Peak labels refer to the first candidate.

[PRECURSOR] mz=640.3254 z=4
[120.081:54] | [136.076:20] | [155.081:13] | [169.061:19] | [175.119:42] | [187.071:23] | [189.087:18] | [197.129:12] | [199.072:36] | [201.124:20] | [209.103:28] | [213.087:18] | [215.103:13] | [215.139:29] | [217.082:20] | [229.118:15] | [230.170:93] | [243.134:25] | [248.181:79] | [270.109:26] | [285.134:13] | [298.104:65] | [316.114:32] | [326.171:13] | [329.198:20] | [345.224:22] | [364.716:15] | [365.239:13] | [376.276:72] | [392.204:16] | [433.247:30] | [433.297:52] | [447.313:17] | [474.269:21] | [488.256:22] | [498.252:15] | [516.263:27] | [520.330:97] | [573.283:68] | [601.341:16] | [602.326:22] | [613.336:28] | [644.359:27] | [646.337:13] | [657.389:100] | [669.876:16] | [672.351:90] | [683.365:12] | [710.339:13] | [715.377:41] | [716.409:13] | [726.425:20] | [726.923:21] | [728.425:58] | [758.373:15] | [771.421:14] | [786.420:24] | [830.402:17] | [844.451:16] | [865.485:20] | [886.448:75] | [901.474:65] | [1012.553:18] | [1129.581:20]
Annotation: {"y1 +K[+229.1629]": 376.276, "y2 +G": 433.297, "y3 +S": 520.330, "y4 +H": 657.389, "y4^2": 329.198, "y5 +A": 728.425, "y5^2": 364.716, "y6 +H": 865.485, "y6^2": 433.247, "y7 +F": 1012.553, "y9^2 +NV": 613.336, "y10^2 +I": 669.876, "y11^2 +L": 726.425, "b2 +[+42.0106]-GS": 187.071, "b3 +E": 316.114, "b2-H2O": 169.061, "b3-H2O": 298.104, "internal-INVF": 474.269, "Imm-F": 120.081, "cleaved tag": 230.170, "y11^2+i": 726.923}
Best candidate: [+42.0106]-GSELETAM[+15.9949]ETLINVFHAHSGK[+229.1629]
Posterior probability: 0.99
Other possibilities: none close
Calculated mass: 2557.2685 Da | Explained intensity: 44% | Backbone bonds with an ion: 12 of 20 | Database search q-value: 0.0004 | From protein: Protein S100-A1 (S100A1, P23297) | Location: 2-22 | Organism: Homo sapiens | Observed mass: 2557.272 Da

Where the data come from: Sample organism: Homo sapiens. Sample details: material: lung tissue; clinical group: never-smoker lung adenocarcinoma without EGFR or ALK alteration; extract: tryptic peptides, high-pH reversed-phase fraction, global proteome; fraction: 16. The peptides result from digestion with trypsin. MS instrument: Q Exactive | fragmentation: HCD.